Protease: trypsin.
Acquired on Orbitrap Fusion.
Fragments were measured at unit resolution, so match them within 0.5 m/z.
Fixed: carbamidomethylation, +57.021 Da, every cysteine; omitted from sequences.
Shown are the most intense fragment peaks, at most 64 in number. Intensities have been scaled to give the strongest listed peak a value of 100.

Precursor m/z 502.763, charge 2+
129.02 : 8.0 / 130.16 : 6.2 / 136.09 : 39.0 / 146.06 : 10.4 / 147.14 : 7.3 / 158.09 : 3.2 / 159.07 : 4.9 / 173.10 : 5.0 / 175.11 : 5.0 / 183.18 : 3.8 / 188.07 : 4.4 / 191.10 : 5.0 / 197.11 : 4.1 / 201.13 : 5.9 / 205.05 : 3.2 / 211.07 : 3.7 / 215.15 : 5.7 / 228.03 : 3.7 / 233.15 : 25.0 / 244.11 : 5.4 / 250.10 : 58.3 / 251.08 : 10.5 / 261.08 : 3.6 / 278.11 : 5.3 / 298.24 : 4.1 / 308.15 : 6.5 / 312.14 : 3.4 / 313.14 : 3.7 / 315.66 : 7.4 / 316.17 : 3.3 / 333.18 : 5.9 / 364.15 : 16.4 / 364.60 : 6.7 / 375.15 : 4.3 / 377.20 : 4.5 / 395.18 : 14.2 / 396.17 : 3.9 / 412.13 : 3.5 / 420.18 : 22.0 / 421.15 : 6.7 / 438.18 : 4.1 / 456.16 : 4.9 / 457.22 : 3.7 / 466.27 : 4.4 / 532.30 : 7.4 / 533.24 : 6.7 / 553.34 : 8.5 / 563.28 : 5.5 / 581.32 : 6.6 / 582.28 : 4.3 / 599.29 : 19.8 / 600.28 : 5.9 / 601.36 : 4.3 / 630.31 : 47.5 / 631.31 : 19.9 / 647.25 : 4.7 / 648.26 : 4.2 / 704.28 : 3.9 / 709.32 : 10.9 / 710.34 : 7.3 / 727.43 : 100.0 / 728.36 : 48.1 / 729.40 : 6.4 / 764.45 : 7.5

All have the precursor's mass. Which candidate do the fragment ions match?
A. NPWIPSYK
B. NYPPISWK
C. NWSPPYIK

Answer: B, NYPPISWK. Matched b and y ions by option: 1 for A, 10 for B and 4 for C.

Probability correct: 0.99
Fragment ions:
129.02: y1-18
136.09: imm Y
159.07: imm W
250.10: a2
261.08: b2-17
278.11: b2
333.18: y2
364.15: y6(2+)
375.15: b3
420.18: y3
421.15: y3+i
630.31: y5
631.31: y5+i
709.32: y6-18
727.43: y6
728.36: y6+i